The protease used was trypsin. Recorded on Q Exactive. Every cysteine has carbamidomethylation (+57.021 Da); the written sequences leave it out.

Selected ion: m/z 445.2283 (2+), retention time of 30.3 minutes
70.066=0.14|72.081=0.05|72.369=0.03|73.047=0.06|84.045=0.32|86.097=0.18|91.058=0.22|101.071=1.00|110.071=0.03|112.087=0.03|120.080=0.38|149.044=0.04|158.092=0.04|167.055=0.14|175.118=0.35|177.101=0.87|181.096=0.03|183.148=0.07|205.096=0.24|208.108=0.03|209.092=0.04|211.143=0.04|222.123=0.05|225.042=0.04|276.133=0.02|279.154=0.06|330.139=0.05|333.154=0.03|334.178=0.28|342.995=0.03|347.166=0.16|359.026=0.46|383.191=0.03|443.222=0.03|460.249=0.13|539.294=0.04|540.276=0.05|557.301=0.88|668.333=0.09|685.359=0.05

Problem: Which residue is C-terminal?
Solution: Arginine, symbol R.

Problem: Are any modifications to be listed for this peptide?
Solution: No, none to report.

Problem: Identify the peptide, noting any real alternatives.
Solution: GFQPLGDR
Confidence: 99%

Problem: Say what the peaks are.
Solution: 70.066 is imm P, 84.045 is imm Q-NH3, 86.097 is imm L/I, 101.071 is imm Q, 112.087 is imm R-NH3, 120.080 is imm F, 158.092 is y1-NH3, 175.118 is y1, 177.101 is a2, 183.148 is PL-CO internal, 205.096 is b2, 211.143 is PL internal, 276.133 is FQ internal, 279.154 is y5^2, 330.139 is y3-NH3, 333.154 is b3, 334.178 is y6-H2O^2, 347.166 is y3, 383.191 is PLGD internal, 443.222 is y4-NH3, 460.249 is y4, 539.294 is y5-H2O, 540.276 is y5-NH3, 557.301 is y5, 668.333 is y6-NH3, 685.359 is y6

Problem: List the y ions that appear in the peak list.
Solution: y1, y3, y4, y5 and y6.